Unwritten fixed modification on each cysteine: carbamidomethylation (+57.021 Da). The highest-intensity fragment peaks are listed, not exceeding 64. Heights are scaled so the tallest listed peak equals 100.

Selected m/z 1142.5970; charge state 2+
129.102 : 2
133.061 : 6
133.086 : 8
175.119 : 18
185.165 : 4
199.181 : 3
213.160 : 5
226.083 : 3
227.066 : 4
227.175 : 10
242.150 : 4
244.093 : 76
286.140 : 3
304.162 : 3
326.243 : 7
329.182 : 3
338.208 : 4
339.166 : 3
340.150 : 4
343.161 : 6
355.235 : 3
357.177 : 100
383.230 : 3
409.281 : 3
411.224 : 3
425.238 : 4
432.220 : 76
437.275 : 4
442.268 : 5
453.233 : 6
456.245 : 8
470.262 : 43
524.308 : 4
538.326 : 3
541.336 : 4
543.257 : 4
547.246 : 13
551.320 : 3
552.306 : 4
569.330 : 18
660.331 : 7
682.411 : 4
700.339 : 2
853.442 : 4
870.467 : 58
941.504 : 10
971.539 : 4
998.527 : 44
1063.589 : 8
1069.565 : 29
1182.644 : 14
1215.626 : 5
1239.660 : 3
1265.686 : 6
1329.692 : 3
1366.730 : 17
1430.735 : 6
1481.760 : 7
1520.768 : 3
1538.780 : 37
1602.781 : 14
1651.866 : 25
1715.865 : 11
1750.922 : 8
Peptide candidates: {"DQLLVLGDTM(ox)LAGAPLLDGAER": "near certain, 99%"}
Modifications: oxidation on M10; Theoretical neutral mass: 2283.1780 Da; Matched intensity: 89%; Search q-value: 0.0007; Organism: Spodoptera frugiperda; Order not fixed by the main ion series: D1-Q2, G7-D8, P15-L16, G19-A20
Identified fragments: 357.177 = b3, 244.093 = b2, 432.220 = y4, 870.467 = y8, 998.527 = y10, 470.262 = b4, 1538.780 = y16-CH4SO, 1069.565 = y11, 1651.866 = y17-CH4SO, 175.119 = y1, 569.330 = b5, 1366.730 = y14-CH4SO, 1182.644 = y12, 1602.781 = y16, 547.246 = y5, 1715.865 = y17, 941.504 = y9, 227.175 = internal LL, 660.331 = y6, 1481.760 = y15-CH4SO, 326.243 = internal LLV, 1265.686 = y13-CH4SO, 1430.735 = y14, 453.233 = b4-NH3, 213.160 = internal LV, 1215.626 = b11, 442.268 = a4, 853.442 = y8-NH3, 541.336 = a5, 552.306 = b5-NH3, 682.411 = b6, 340.150 = b3-NH3, 227.066 = b2-NH3, 242.150 = internal QL, 185.165 = internal LV-CO, 304.162 = y2, 199.181 = internal LL-CO, 286.140 = internal LGD, 1329.692 = y13, 339.166 = b3-H2O, 355.235 = internal QLL, 226.083 = b2-H2O, 329.182 = a3, 551.320 = b5-H2O

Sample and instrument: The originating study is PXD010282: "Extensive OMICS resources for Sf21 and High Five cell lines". Species listed for the study: Spodoptera frugiperda and Trichoplusia ni. Recorded for this sample: strain: Sf21; material: cells; extract: tryptic peptides, high pH reversed-phase prefractionated; method: MaxQuant Andromeda peak list, HCD FTMS. Peptides were produced with trypsin as the protease. Processing: isotope clusters collapsed and converted to charge 1; other peaks left as measured.